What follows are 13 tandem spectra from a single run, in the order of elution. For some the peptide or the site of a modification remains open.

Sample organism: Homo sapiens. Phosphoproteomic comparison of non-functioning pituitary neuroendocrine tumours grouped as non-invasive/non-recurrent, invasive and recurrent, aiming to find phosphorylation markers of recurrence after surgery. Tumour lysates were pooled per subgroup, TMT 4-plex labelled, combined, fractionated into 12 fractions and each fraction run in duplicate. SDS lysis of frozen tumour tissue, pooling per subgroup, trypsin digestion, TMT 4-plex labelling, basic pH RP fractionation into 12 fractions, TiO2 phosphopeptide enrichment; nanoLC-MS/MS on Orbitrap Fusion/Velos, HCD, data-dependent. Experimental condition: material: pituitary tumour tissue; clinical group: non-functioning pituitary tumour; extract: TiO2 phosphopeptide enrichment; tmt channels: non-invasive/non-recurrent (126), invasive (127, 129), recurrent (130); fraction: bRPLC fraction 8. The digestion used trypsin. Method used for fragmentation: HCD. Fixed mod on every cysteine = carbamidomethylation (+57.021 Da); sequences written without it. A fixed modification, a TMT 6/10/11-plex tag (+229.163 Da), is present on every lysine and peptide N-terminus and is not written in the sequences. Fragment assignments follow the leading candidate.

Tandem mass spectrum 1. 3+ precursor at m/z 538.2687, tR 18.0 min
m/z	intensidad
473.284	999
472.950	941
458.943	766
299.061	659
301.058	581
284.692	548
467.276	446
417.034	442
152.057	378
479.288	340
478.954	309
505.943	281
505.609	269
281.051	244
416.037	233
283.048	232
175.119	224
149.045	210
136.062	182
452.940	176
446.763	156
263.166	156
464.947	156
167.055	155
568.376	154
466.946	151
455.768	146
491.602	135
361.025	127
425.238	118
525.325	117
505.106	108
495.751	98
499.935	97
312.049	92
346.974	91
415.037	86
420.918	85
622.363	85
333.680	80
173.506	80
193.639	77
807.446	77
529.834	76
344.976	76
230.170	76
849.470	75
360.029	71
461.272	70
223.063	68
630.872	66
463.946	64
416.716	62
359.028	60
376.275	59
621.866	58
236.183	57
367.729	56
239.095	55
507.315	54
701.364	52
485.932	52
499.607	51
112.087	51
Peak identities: 175.119 is y1 +R, 525.325 is y4 +PPR, 263.166 is y4^2, 193.639 is b1^2 +R, 333.680 is b3^2 +LS(+79.97), 507.315 is y4-H2O, 849.470 is y8-H3PO4, 425.238 is y8-H3PO4^2, 568.376 is b3-H3PO4, 284.692 is b3-H3PO4^2, 416.716 is b5-H2O^2, 495.751 is b7-H3PO4^2, 505.609 is p-H3PO4^3, 112.087 is imm. R-NH3, 230.170 is intact tag, 505.943 is p-H3PO4^3+i
Peptide call: RLS(+79.97)PSAS(+79.97)PPRR [more likely than not] or RLS(+79.97)PS(+79.97)ASPPRR [less likely]
The doubt is over which residue is modified.

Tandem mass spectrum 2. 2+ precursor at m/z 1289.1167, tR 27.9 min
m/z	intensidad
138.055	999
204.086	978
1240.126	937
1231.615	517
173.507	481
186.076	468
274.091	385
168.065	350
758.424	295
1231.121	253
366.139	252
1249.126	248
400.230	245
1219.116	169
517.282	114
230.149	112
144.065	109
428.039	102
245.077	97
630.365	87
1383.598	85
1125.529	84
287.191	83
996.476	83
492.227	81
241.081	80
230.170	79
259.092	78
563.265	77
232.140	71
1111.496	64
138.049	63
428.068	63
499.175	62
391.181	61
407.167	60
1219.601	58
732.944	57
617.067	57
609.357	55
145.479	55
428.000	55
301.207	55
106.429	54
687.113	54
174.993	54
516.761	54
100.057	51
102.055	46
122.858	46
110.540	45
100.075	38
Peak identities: 232.140 is y2 +GR, 400.230 is y4 +PA, 301.207 is b1 +A, 517.282 is b3 +SE, 630.365 is b4 +I, 758.424 is b5 +Q, 1240.126 is p-H3PO4^2, 102.055 is imm. E, 230.170 is intact tag
Peptide call: ASEIQPLQGTNENRENS(+79.97)PAGR [highly likely] or ASEIQPLQGT(+79.97)NENRENSPAGR [less likely]
The doubt is over which residue is modified.

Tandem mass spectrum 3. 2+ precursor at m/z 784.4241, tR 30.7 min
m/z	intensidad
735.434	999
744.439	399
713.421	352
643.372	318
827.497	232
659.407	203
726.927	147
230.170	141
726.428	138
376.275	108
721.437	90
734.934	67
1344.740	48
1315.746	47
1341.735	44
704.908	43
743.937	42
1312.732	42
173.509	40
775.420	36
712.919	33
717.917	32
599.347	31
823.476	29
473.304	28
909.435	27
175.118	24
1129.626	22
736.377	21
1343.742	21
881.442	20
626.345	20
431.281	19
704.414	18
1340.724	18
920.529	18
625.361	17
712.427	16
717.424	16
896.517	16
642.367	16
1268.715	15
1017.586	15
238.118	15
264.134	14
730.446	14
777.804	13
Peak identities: 376.275 is y1 +K, 659.407 is y3 +PW, 730.446 is y4 +A, 827.497 is y5 +P, 473.304 is b2 +SR, 909.435 is b6, 713.421 is y4-NH3, 896.517 is y6-H3PO4, 643.372 is b4-H3PO4, 881.442 is a6, 735.434 is p-H3PO4^2, 775.420 is p-H2O^2, 230.170 is intact tag
Peptide call: SRTS(+79.97)PAPWK [highly likely]

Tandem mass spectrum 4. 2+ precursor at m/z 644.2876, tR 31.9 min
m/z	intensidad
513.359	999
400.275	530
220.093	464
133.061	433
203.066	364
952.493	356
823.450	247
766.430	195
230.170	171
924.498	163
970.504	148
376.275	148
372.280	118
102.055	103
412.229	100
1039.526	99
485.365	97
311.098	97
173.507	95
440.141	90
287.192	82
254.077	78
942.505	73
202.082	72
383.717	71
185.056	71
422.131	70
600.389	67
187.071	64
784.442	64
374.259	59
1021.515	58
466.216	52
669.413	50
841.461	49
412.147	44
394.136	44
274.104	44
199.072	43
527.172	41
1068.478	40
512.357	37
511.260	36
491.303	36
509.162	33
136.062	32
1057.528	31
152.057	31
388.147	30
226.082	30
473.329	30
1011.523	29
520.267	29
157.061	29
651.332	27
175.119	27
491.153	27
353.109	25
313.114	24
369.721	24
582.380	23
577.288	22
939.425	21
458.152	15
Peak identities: 133.061 is y1 +N, 220.093 is y2 +S, 287.192 is b1 +G, 400.275 is b2 +I, 513.359 is b3 +I, 600.389 is b4 +S, 1068.478 is b8, 202.082 is y2-H2O, 203.066 is y2-NH3, 388.147 is y4-H2O, 582.380 is b4-H2O, 669.413 is b5-H3PO4, 784.442 is b6-H3PO4, 841.461 is b7-H3PO4, 970.504 is b8-H3PO4, 1057.528 is b9-H3PO4, 372.280 is a2, 485.365 is a3, 187.071 is internal-GE, 274.104 is internal-GES, 102.055 is imm. E, 230.170 is intact tag
Peptide call: GIISS(+79.97)DGESN [almost certain]

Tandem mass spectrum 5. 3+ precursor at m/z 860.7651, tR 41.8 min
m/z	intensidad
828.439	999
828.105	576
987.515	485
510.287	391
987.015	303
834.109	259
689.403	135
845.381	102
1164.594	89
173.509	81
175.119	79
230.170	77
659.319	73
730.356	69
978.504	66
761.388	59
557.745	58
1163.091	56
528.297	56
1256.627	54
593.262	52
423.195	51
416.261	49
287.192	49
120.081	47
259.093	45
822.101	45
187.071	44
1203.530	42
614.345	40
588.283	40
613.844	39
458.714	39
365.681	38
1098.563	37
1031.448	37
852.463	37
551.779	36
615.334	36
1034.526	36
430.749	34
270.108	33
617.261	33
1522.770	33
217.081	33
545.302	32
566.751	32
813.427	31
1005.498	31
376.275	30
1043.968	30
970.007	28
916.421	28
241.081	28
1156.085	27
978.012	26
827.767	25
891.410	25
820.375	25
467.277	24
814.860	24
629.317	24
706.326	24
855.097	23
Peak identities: 175.119 is y1 +R, 416.261 is y3 +QL, 545.302 is y4 +E, 1005.498 is y8, 551.779 is y9^2 +P, 1256.627 is y11 +PG, 761.388 is y14^2 +PPA, 987.015 is y18^2, 287.192 is b1 +G, 978.012 is y18-H2O^2, 978.504 is y18-NH3^2, 1098.563 is y21-H3PO4^2, 510.287 is b4-H3PO4, 430.749 is b7-H3PO4^2, 613.844 is b11-H3PO4^2, 828.105 is p-H3PO4^3, 855.097 is p-NH3^3, 120.081 is imm. F, 230.170 is intact tag, 614.345 is b11-H3PO4^2+i, 828.439 is p-H3PO4^3+i, 987.515 is y18^2+i
Peptide call: GPGS(+79.97)PPRTPPAPGPPSFEEQLR [more likely than not] or GPGSPPRT(+79.97)PPAPGPPSFEEQLR [less likely]
The doubt is over which residue is modified.

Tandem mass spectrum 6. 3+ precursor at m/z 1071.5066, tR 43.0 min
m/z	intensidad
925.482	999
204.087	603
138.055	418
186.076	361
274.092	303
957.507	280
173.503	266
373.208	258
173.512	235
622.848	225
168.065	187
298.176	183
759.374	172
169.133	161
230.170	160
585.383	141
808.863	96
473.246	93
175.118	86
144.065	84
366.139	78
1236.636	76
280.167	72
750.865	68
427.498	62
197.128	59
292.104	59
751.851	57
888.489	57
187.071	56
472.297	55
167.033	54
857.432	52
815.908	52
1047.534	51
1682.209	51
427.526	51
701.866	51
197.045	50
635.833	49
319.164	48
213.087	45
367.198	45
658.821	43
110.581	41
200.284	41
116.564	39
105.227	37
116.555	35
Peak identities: 175.118 is y1 +R, 473.246 is y4 +PNS, 925.482 is y9, 1236.636 is y12 +PVD, 472.297 is b2 +EL, 585.383 is b3 +L, 888.489 is b6 +TSD, 957.507 is b7-H3PO4, 701.866 is b11-H3PO4^2, 759.374 is b12-H3PO4^2, 815.908 is b13-H3PO4^2, 280.167 is internal-TPV-H2O, 298.176 is internal-TPV, 230.170 is intact tag
Peptide call: ELLTSDS(+79.97)PPHNDIM(+15.99)TPVDPGVAQPNSR [highly likely]

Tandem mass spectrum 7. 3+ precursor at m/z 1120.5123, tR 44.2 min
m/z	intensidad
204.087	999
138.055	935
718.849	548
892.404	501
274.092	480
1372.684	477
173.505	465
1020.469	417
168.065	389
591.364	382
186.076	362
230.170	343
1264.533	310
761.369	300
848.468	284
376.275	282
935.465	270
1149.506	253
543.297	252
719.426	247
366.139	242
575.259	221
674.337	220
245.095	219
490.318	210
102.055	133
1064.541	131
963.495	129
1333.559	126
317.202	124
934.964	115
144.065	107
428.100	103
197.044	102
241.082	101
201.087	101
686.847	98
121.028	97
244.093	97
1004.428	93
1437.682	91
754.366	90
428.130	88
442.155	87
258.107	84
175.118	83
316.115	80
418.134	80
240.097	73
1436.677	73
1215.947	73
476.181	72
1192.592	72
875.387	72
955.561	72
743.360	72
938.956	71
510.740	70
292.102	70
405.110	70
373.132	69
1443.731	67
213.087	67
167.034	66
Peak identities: 376.275 is y1 +K, 490.318 is y2 +N, 591.364 is y3 +T, 719.426 is y4 +Q, 848.468 is y5 +E, 963.495 is y6 +D, 1064.541 is y7 +T, 1192.592 is y8 +Q, 1436.677 is y10 +PM(+15.99), 718.849 is y10^2, 754.366 is y11^2 +A, 317.202 is b1 +S, 543.297 is b3 +PE, 674.337 is b4 +M, 761.369 is b5 +S, 892.404 is b6 +M, 1020.469 is b7 +Q, 1149.506 is b8 +E, 1264.533 is b9 +D, 1372.684 is y10-CH4SO, 686.847 is y10-CH4SO^2, 1443.731 is y11-CH4SO, 743.360 is b5-H2O, 373.132 is internal-QED, 405.110 is internal-EDC, 476.181 is internal-SMQE, 102.055 is imm. E, 230.170 is intact tag, 1437.682 is y10+i
Peptide call: SPEMSMQEDCISDIAPM(+15.99)QTDEQTNK [almost certain]

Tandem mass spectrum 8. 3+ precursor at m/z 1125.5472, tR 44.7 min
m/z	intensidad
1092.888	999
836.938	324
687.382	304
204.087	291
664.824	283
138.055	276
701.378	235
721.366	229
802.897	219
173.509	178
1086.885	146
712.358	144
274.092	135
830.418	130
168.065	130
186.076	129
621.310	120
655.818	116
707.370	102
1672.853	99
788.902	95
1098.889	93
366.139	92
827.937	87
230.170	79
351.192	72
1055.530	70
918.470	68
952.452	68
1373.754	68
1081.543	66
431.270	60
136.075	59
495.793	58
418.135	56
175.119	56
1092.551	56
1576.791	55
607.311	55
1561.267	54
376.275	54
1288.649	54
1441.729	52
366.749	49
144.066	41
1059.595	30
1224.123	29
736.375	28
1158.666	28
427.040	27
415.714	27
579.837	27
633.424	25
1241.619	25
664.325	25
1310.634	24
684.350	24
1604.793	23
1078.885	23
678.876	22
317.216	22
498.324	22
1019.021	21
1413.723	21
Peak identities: 175.119 is y1 +R, 633.424 is y3 +KT, 317.216 is y3^2, 366.749 is y4^2 +V, 431.270 is y5^2 +E, 495.793 is y6^2 +E, 736.375 is y10^2, 701.378 is b4, 351.192 is b4^2, 830.418 is b5 +E, 415.714 is b5^2, 1055.530 is b7 +PQ, 1241.619 is b8 +W, 621.310 is b8^2, 664.824 is b9^2 +S, 1441.729 is b10 +L, 721.366 is b10^2, 1604.793 is b11 +Y, 802.897 is b11^2, 952.452 is b14^2 +PSD, 1059.595 is y7-H3PO4, 1158.666 is y8-H3PO4, 579.837 is y8-H3PO4^2, 1373.754 is y10-H3PO4, 687.382 is y10-H3PO4^2, 836.938 is y13-H3PO4^2, 918.470 is y14-H3PO4^2, 1224.123 is y19-H3PO4^2, 1288.649 is y20-H3PO4^2, 684.350 is b4-NH3, 1310.634 is b9-H2O, 655.818 is b9-H2O^2, 712.358 is b10-H2O^2, 1413.723 is a10, 1576.791 is a11, 1092.888 is p-H3PO4^3, 136.075 is imm. Y, 230.170 is intact tag
Peptide call: ERADEPQWSLYPSDSQVS(+79.97)EEVKTR [almost certain]

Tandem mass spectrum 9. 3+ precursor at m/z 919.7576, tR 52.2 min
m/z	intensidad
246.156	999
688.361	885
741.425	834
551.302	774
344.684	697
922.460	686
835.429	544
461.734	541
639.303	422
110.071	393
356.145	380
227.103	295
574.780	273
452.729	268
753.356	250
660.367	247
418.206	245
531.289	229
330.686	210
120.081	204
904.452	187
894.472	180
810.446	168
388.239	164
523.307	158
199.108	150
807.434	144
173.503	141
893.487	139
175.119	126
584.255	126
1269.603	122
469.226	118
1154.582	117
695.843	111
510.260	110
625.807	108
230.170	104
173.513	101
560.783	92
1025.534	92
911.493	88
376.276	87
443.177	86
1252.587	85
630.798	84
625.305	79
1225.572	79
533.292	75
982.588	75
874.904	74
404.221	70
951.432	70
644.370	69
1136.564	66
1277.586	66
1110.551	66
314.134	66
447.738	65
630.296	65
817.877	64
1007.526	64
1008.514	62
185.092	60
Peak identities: 175.119 is y1 +R, 246.156 is y2 +A, 418.206 is y4 +GD, 531.289 is y5 +L, 644.370 is y6 +L, 741.425 is y7 +P, 388.239 is b2 +AS, 551.302 is b3 +Y, 688.361 is b4 +H, 344.684 is b4^2, 835.429 is b5 +F, 922.460 is b6 +S, 461.734 is b6^2, 510.260 is b7^2 +P, 574.780 is b8^2 +E, 639.303 is b9^2 +E, 695.843 is b10^2 +L, 753.356 is b11^2 +D, 817.877 is b12^2 +E, 874.904 is b13^2 +N, 810.446 is y8-H3PO4, 911.493 is y9-H3PO4, 1025.534 is y10-H3PO4, 1154.582 is y11-H3PO4, 1269.603 is y12-H3PO4, 533.292 is b3-H2O, 904.452 is b6-H2O, 452.729 is b6-H2O^2, 630.296 is b9-H2O^2, 523.307 is a3, 660.367 is a4, 807.434 is a5, 894.472 is a6, 185.092 is internal-SP, 199.108 is internal-PE-CO, 227.103 is internal-PE, 314.134 is internal-SPE, 356.145 is internal-PEE, 443.177 is internal-SPEE, 469.226 is internal-PEEL, 584.255 is internal-PEELD, 110.071 is imm. H, 120.081 is imm. F, 230.170 is intact tag, 630.798 is b9-H2O^2+i
Peptide call: ASYHFSPEELDENTS(+79.97)PLLGDAR [almost certain]

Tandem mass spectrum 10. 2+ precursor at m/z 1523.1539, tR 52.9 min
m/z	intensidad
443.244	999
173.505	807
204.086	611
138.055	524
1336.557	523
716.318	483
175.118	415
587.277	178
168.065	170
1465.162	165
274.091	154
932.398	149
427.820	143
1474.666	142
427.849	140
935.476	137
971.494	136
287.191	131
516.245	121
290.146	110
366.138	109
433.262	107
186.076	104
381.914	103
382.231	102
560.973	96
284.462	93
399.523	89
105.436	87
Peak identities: 175.118 is y1 +R, 290.146 is y2 +D, 516.245 is y4 +PE, 587.277 is y5 +A, 716.318 is y6 +E, 932.398 is y8 +TD, 1336.557 is y12, 287.191 is b1 +G, 971.494 is b8, 443.244 is b3-H2O, 433.262 is a3
Peptide call: GSSPGIQDT(+79.97)LEAEDGAFETDEAPEDR [about even] or GSS(+79.97)PGIQDTLEAEDGAFETDEAPEDR [about even] or GS(+79.97)SPGIQDTLEAEDGAFETDEAPEDR [less likely]
The doubt is over which residue is modified.

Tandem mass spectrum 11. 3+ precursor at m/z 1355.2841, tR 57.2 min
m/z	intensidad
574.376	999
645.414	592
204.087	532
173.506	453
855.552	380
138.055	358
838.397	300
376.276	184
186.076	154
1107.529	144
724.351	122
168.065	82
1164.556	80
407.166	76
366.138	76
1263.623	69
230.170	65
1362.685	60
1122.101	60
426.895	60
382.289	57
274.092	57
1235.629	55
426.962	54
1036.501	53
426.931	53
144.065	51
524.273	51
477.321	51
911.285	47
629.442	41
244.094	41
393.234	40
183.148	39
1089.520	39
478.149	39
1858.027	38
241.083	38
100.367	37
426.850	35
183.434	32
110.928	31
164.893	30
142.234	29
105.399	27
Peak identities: 376.276 is y1 +K, 477.321 is y2 +T, 574.376 is y3 +P, 645.414 is y4 +A, 855.552 is y6 +PI, 393.234 is b1 +Y, 524.273 is b2 +M, 724.351 is b4 +AE, 838.397 is b5 +N, 1036.501 is b7 +PT, 1107.529 is b8 +A, 1164.556 is b9 +G, 1263.623 is b10 +V, 1362.685 is b11 +V, 1089.520 is b8-H2O, 1235.629 is a10, 244.094 is internal-EN, 230.170 is intact tag
Peptide call: YMAENPTAGVVQEEEEDNLEYDS(+79.97)DGNPIAPTK [more likely than not] or YMAENPTAGVVQEEEEDNLEY(+79.97)DSDGNPIAPTK [less likely]
The doubt is over which residue is modified.

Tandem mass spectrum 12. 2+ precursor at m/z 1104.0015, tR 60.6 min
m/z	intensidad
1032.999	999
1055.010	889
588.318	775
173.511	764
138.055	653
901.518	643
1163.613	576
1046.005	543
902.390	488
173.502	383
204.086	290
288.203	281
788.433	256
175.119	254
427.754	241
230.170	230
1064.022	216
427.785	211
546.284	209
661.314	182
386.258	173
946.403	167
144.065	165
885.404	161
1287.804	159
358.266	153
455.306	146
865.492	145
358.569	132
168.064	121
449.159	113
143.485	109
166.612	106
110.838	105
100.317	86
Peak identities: 175.119 is y1 +R, 288.203 is y2 +L, 546.284 is y4 +EE, 661.314 is y5 +D, 386.258 is b2 +GV, 588.318 is b4 +SD, 788.433 is b6 +SL, 901.518 is b7 +L, 1163.613 is b9 +FD, 946.403 is y8-H3PO4, 358.266 is a2, 1055.010 is p-H3PO4^2, 230.170 is intact tag
Peptide call: GVSDSLLFDTS(+79.97)DDEELR [highly likely] or GVSDSLLFDT(+79.97)SDDEELR [less likely]
The doubt is over which residue is modified.

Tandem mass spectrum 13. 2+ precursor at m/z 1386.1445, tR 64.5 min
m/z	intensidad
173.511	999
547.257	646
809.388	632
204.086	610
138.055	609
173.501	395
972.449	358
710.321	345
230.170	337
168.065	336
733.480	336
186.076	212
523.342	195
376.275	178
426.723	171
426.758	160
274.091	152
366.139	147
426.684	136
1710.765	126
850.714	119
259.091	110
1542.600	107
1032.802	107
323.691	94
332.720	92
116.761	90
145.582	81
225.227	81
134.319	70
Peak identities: 376.275 is y1 +K, 523.342 is y2 +F, 733.480 is y4 +PI, 547.257 is b3 +DSD, 710.321 is b4 +Y, 809.388 is b5 +V, 972.449 is b6 +Y, 230.170 is intact tag
Peptide call: DSDYVYPSLES(+79.97)DEDNPIFK [about even] or DSDYVYPS(+79.97)LESDEDNPIFK [about even]
The doubt is over which residue is modified.